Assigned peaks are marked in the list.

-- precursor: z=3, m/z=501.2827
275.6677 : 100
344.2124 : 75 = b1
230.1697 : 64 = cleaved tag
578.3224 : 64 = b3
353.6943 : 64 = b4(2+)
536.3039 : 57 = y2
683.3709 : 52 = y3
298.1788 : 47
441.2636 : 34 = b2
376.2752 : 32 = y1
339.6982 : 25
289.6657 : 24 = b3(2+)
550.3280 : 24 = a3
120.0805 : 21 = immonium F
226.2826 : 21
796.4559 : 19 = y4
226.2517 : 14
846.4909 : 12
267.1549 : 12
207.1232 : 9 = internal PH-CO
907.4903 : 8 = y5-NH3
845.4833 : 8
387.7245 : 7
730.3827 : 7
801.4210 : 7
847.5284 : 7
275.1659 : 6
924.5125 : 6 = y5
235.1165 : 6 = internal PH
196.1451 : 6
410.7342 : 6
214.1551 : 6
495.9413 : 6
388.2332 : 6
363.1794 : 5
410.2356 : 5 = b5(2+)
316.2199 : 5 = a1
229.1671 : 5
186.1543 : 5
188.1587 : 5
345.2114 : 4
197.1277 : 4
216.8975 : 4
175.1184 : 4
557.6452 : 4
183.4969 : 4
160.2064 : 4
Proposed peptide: [TMT6plex]-NPHQLFC[Carbamidomethyl]K[TMT6plex]
Probability correct: 99%
Modifications: a TMT 6/10/11-plex tag on the N-terminus, carbamidomethylation on C7 and a TMT 6/10/11-plex tag on K8
Molecular formula: C62[13C]8H110N16[15N]2O16S
Calculated mass: 1500.8277 Da
Matched intensity: 62%
Backbone bonds with an ion: 7 of 7
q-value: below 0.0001
Protein's organism: Homo sapiens
Order not fixed by the main ion series: none

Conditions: The sample was obtained from Homo sapiens. The sample: strain: SaOS-2; material: osteosarcoma cells; tmt mix: MST4 overexpression and empty vector control, three replicates each. The digestion used trypsin. The spectra come from Orbitrap Fusion, and fragmentation was by HCD.